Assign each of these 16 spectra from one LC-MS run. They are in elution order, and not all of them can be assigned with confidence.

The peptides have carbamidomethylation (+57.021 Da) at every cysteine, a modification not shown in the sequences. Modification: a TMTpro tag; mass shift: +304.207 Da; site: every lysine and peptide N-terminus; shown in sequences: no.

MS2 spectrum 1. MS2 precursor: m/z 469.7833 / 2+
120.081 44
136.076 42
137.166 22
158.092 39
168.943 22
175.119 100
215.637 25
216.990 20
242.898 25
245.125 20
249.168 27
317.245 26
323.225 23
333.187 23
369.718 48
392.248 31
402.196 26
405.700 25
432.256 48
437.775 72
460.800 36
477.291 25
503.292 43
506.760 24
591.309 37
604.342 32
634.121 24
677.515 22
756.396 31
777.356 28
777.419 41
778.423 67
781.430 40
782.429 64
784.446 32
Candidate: unknown

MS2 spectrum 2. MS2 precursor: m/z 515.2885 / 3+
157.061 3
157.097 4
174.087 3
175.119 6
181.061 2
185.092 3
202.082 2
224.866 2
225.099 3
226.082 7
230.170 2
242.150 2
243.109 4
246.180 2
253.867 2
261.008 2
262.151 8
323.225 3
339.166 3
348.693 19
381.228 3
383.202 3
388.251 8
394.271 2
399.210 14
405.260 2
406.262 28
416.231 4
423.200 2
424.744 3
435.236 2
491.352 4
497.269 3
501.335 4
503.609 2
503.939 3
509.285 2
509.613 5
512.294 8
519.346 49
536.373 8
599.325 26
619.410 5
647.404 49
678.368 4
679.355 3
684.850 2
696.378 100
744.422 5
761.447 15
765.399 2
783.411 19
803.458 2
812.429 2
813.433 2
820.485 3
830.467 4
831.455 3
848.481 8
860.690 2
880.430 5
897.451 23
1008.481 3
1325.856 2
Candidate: TLQNSPSLHSR - 0.99
Annotated peaks: 175.119: y1, 262.151: y2, 399.210: y3, 512.294: y4, 599.325: y5, 696.378: y6, 348.693: y6++, 783.411: y7, 897.451: y8, 406.262: b1, 519.346: b2, 647.404: b3, 761.447: b4, 848.481: b5, 678.368: y6-H2O, 679.355: y6-NH3, 765.399: y7-H2O, 383.202: y7-H2O++, 880.430: y8-NH3, 1008.481: y9-NH3, 501.335: b2-H2O, 744.422: b4-NH3, 830.467: b5-H2O, 831.455: b5-NH3, 491.352: a2, 619.410: a3, 820.485: a5, 509.285: prec-H2O+++, 509.613: prec-NH3+++, 157.097: internal SP-CO, 174.087: internal NS-CO, 185.092: internal SP, 202.082: internal NS, 225.099: internal HS, 242.150: internal LQ, 243.109: internal QN, 435.236: internal PSLH

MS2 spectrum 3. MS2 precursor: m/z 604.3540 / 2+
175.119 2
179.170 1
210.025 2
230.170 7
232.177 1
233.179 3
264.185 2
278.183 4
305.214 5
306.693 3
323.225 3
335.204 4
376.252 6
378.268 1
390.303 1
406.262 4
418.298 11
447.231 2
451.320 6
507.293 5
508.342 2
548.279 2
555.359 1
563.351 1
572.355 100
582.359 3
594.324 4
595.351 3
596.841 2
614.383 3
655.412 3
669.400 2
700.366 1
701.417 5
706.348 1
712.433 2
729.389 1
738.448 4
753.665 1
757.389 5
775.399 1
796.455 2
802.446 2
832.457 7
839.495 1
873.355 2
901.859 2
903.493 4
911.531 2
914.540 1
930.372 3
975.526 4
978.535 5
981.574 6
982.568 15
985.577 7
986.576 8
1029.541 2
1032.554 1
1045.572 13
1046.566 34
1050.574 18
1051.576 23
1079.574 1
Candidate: not identified

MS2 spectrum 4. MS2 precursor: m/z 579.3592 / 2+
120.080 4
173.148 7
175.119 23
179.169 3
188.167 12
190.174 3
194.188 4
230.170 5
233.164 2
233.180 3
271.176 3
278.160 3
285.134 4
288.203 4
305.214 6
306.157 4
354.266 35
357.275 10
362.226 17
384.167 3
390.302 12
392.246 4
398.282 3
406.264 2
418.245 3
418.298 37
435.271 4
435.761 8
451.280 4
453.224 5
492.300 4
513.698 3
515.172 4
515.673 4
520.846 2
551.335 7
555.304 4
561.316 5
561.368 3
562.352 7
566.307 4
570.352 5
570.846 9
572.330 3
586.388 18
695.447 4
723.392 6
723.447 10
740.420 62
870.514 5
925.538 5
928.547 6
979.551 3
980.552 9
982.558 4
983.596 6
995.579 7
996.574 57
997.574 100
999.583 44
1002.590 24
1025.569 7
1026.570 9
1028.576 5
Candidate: LPAHFLR - 0.90
Annotated peaks: 175.119: y1, 288.203: y2, 435.271: y3, 572.330: y4, 740.420: y6, 418.298: b1, 586.388: b3, 723.447: b4, 362.226: b4++, 870.514: b5, 435.761: b5++, 983.596: b6, 492.300: b6++, 271.176: y2-NH3, 418.245: y3-NH3, 555.304: y4-NH3, 723.392: y6-NH3, 390.302: a1, 695.447: a4, 570.352: prec-H2O++, 570.846: prec-NH3++, 306.157: internal PAH, 453.224: internal PAHF, 566.307: internal PAHFL, 120.080: imm. F, 305.214: cleaved tag

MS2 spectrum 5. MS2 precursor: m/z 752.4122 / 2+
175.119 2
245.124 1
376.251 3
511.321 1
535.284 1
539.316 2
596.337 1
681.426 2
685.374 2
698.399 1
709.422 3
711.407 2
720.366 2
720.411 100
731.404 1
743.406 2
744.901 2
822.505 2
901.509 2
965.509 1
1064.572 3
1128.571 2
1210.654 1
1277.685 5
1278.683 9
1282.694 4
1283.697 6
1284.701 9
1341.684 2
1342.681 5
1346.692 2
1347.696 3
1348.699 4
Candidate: AYGILM[+15.9949]ATTSR - 0.90
Annotated peaks: 175.119: y1, 535.284: y5, 965.509: y9, 1128.571: y10, 376.251: b1, 539.316: b2, 596.337: b3, 709.422: b4, 822.505: b5, 245.124: y2-NH3, 731.404: y7-CH4SO, 901.509: y9-CH4SO, 1064.572: y10-CH4SO, 511.321: a2, 681.426: a4, 720.411: prec-CH4SO++, 743.406: prec-H2O++

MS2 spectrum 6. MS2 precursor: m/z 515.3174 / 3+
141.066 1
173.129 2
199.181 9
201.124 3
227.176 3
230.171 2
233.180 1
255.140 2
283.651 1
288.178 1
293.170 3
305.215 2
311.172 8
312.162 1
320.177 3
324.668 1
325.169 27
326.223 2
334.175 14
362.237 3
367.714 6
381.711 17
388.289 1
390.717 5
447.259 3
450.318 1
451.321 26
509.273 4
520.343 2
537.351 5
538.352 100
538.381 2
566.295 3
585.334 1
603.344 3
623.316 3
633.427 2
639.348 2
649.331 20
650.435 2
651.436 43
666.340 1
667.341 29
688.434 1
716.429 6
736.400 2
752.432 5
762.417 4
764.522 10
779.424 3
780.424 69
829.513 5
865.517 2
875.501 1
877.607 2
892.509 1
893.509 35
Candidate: M[+15.9949]LTNLISK - 0.75
Annotated peaks: 451.321: y1, 538.352: y2, 651.436: y3, 326.223: y3++, 764.522: y4, 780.424: b4, 893.509: b5, 520.343: y2-H2O, 633.427: y3-H2O, 716.429: b4-CH4SO, 762.417: b4-H2O, 829.513: b5-CH4SO, 875.501: b5-H2O, 752.432: a4, 865.517: a5, 173.129: internal IS-CO, 199.181: internal LI-CO, 201.124: internal IS, 227.176: internal LI, 305.215: cleaved tag

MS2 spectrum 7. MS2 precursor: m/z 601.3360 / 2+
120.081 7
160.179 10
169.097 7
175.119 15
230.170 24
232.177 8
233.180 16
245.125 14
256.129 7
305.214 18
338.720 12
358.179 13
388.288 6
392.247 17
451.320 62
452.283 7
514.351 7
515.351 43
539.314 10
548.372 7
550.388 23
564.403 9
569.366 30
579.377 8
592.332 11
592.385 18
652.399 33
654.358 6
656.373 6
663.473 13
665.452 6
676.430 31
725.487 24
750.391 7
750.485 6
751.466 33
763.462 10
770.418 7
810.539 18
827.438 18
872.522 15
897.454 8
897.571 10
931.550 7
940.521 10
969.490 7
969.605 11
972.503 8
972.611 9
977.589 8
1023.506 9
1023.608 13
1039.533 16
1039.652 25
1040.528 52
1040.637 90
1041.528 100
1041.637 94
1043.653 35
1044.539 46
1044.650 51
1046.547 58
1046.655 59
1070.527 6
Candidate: FGFNGLSR - 0.90
Annotated peaks: 175.119: y1, 750.391: y7, 452.283: b1, 656.373: b3, 770.418: b4, 827.438: b5, 940.521: b6, 245.125: y2-NH3, 592.332: prec-H2O++, 120.081: imm. F, 305.214: cleaved tag

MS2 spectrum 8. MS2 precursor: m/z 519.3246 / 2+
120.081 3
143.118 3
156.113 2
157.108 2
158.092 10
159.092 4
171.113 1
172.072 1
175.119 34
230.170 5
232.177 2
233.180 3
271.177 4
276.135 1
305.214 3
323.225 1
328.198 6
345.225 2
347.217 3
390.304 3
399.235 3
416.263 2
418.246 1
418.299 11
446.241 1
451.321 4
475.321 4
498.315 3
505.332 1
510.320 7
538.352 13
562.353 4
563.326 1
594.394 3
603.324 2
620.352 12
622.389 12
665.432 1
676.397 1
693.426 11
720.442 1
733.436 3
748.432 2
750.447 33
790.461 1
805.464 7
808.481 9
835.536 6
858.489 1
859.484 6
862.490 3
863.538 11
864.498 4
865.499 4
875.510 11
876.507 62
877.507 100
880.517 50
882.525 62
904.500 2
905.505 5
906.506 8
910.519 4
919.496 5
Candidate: LGFAGLR - 0.98
Annotated peaks: 175.119: y1, 345.225: y3, 416.263: y4, 563.326: y5, 620.352: y6, 418.299: b1, 475.321: b2, 622.389: b3, 693.426: b4, 750.447: b5, 863.538: b6, 157.108: y1-H2O, 158.092: y1-NH3, 271.177: y2-NH3, 328.198: y3-NH3, 399.235: y4-NH3, 603.324: y6-NH3, 390.304: a1, 594.394: a3, 665.432: a4, 835.536: a6, 510.320: prec-H2O++, 276.135: internal GFA, 120.081: imm. F, 305.214: cleaved tag

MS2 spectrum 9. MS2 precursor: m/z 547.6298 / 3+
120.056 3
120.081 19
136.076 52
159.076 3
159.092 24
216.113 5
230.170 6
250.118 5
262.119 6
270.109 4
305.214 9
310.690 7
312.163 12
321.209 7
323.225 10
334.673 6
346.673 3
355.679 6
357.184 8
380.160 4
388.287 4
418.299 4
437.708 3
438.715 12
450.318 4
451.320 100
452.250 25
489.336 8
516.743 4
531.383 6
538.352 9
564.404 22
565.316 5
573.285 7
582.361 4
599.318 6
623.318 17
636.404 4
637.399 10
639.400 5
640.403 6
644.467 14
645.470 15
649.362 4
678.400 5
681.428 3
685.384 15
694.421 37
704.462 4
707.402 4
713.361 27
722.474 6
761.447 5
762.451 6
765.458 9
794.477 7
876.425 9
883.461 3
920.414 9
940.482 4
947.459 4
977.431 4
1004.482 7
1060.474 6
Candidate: M[+15.9949]FNYAGWK - 0.99
Annotated peaks: 451.320: y1, 637.399: y2, 694.421: y3, 765.458: y4, 452.250: b1, 599.318: b2, 713.361: b3, 876.425: b4, 947.459: b5, 1004.482: b6, 310.690: y2-NH3++, 649.362: b3-CH4SO, 883.461: b5-CH4SO, 940.482: b6-CH4SO, 262.119: internal FN, 120.081: imm. F, 136.076: imm. Y, 159.092: imm. W, 305.214: cleaved tag

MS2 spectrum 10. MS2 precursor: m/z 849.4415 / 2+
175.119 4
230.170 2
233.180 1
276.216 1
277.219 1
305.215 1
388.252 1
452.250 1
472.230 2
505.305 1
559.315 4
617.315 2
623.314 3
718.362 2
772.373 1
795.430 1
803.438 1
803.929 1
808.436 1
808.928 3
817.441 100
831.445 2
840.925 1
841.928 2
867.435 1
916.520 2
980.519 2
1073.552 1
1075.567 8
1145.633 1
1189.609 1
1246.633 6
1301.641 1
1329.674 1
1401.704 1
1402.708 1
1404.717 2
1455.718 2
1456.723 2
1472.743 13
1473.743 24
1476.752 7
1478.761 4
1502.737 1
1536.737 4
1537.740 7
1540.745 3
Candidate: M[+15.9949]GNPFLTQWQR - 0.90
Annotated peaks: 175.119: y1, 617.315: y4, 718.362: y5, 831.445: y6, 1075.567: y8, 1189.609: y9, 1246.633: y10, 452.250: b1, 623.314: b3, 867.435: b5, 980.519: b6, 472.230: y3-NH3, 559.315: b3-CH4SO, 803.438: b5-CH4SO, 916.520: b6-CH4SO, 1145.633: b8-CH4SO, 817.441: prec-CH4SO++, 840.925: prec-NH3++, 305.215: cleaved tag

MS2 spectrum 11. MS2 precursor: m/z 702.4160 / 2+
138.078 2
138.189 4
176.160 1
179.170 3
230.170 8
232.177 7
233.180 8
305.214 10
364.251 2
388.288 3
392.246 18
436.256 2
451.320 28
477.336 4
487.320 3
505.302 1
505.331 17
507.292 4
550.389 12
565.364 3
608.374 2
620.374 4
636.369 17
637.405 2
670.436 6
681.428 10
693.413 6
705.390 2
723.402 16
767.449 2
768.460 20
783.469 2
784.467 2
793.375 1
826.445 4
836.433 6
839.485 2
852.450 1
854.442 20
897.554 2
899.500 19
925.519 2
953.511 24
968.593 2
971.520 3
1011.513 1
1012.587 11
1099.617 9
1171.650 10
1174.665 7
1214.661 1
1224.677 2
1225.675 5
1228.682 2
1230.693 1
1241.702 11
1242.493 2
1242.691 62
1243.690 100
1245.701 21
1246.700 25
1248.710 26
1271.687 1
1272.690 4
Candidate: SIMSMVK - 0.99
Annotated peaks: 451.320: y1, 550.389: y2, 681.428: y3, 768.460: y4, 899.500: y5, 1012.587: y6, 392.246: b1, 505.331: b2, 636.369: b3, 723.402: b4, 854.442: b5, 953.511: b6, 487.320: b2-H2O, 705.390: b4-H2O, 836.433: b5-H2O, 364.251: a1, 477.336: a2, 608.374: a3, 826.445: a5, 925.519: a6, 693.413: prec-H2O++, 305.214: cleaved tag

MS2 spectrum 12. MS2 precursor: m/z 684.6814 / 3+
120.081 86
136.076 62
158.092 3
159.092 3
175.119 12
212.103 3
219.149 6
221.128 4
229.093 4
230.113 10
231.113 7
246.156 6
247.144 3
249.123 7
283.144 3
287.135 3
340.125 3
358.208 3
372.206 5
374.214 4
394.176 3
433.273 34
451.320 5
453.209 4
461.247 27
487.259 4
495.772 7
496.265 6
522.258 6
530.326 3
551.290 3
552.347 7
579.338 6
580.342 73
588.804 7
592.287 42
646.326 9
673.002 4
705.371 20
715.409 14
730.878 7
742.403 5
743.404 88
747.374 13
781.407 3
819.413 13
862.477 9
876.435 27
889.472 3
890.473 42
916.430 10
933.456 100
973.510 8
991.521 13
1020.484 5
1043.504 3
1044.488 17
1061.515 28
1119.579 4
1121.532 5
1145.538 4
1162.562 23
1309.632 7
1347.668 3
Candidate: QFYFTQGGNLMSQAR - 0.99
Annotated peaks: 175.119: y1, 246.156: y2, 374.214: y3, 461.247: y4, 592.287: y5, 705.371: y6, 819.413: y7, 876.435: y8, 933.456: y9, 1061.515: y10, 1162.562: y11, 1309.632: y12, 433.273: b1, 580.342: b2, 743.404: b3, 890.473: b4, 991.521: b5, 1119.579: b6, 1347.668: b9, 158.092: y1-NH3, 916.430: y9-NH3, 1043.504: y10-H2O, 1044.488: y10-NH3, 522.258: y10-H2O++, 1145.538: y11-NH3, 973.510: b5-H2O, 552.347: a2, 715.409: a3, 862.477: a4, 212.103: internal TQ-H2O, 221.128: internal FT-CO, 229.093: internal GGN, 230.113: internal TQ, 231.113: internal FT-H2O, 249.123: internal FT, 287.135: internal TQG, 120.081: imm. F, 136.076: imm. Y

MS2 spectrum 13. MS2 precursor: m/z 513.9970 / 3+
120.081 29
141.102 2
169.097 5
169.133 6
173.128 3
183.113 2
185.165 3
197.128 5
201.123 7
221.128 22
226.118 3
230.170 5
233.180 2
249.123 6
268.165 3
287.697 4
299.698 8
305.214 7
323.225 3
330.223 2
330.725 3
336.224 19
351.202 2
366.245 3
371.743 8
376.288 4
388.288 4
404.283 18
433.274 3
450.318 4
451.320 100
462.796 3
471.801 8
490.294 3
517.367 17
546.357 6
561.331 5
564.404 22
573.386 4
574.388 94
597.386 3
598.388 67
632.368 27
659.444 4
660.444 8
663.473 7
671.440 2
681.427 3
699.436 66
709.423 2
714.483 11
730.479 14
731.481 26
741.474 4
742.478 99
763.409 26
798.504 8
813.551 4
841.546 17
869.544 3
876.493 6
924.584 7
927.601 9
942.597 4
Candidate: VLGPAVTFK - 0.99
Annotated peaks: 451.320: y1, 598.388: y2, 299.698: y2++, 699.436: y3, 798.504: y4, 869.544: y5, 404.283: b1, 517.367: b2, 574.388: b3, 671.440: b4, 742.478: b5, 841.546: b6, 942.597: b7, 681.427: y3-H2O, 924.584: b7-H2O, 376.288: a1, 714.483: a5, 813.551: a6, 141.102: internal PA-CO, 169.097: internal PA, 173.128: internal VT-CO, 183.113: internal VT-H2O, 201.123: internal VT, 221.128: internal TF-CO, 226.118: internal GPA, 249.123: internal TF, 268.165: internal LGP, 120.081: imm. F, 305.214: cleaved tag

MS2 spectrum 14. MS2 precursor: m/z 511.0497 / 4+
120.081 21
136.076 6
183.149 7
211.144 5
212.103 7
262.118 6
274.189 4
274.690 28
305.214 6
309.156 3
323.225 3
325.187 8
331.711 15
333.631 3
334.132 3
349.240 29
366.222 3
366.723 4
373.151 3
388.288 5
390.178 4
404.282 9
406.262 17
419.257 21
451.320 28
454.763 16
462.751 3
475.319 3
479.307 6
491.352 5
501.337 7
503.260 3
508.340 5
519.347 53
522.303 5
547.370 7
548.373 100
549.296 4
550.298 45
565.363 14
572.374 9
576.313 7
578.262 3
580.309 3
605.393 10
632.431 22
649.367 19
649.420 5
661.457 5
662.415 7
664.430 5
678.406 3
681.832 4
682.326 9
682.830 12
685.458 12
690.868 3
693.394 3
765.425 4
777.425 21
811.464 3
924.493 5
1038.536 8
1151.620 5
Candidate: NMVQFNLQTLPK - 0.99
Annotated peaks: 451.320: y1, 548.373: y2, 274.690: y2++, 661.457: y3, 419.257: b1, 550.298: b2, 649.367: b3, 777.425: b4, 924.493: b5, 1038.536: b6, 1151.620: b7, 522.303: a2, 183.149: internal LP-CO, 211.144: internal LP, 262.118: internal FN, 390.178: internal QFN, 503.260: internal QFNL, 120.081: imm. F, 305.214: cleaved tag

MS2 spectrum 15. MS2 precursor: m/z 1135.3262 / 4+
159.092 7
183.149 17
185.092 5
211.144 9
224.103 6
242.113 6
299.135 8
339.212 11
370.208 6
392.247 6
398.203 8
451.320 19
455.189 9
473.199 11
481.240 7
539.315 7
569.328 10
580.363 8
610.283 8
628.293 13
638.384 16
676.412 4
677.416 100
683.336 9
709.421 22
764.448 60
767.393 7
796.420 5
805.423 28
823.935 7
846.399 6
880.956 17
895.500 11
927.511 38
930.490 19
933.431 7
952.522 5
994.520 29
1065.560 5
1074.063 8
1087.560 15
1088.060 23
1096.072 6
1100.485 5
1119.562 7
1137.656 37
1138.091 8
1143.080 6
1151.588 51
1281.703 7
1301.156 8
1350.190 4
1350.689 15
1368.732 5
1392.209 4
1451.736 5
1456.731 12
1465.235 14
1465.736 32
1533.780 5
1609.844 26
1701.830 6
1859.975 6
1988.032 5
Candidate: unidentified

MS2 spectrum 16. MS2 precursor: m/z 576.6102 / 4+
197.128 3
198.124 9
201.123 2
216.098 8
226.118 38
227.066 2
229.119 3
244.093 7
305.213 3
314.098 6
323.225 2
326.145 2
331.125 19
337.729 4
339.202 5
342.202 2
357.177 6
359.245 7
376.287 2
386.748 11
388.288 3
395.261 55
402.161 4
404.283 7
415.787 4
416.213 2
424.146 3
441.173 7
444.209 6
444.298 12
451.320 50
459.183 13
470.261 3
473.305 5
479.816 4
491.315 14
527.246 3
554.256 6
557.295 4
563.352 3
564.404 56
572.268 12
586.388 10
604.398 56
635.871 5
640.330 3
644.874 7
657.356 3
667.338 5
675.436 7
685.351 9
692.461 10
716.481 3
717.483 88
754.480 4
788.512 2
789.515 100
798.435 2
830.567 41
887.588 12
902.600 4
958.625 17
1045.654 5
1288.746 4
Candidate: VSILIGASQDLIPQLK - 0.99
Annotated peaks: 451.320: y1, 564.404: y2, 692.461: y3, 789.515: y4, 395.261: y4++, 902.600: y5, 404.283: b1, 491.315: b2, 604.398: b3, 717.483: b4, 830.567: b5, 887.588: b6, 958.625: b7, 1045.654: b8, 1288.746: b10, 675.436: y3-NH3, 386.748: y4-NH3++, 473.305: b2-H2O, 586.388: b3-H2O, 376.287: a1, 198.124: internal PQ-CO, 201.123: internal SI, 216.098: internal SQ, 226.118: internal PQ, 229.119: internal DL, 244.093: internal QD, 331.125: internal SQD, 339.202: internal IPQ, 342.202: internal DLI, 357.177: internal QDL, 402.161: internal ASQD, 444.209: internal SQDL, 470.261: internal QDLI, 305.213: cleaved tag

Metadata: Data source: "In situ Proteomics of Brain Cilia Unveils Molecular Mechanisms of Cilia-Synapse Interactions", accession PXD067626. The sample is from Mus musculus. Conditions of this sample: extract: streptavidin-enriched biotinylated proteins; fraction: fraction 11. Digestion of the proteins employed trypsin. Fragmentation = HCD.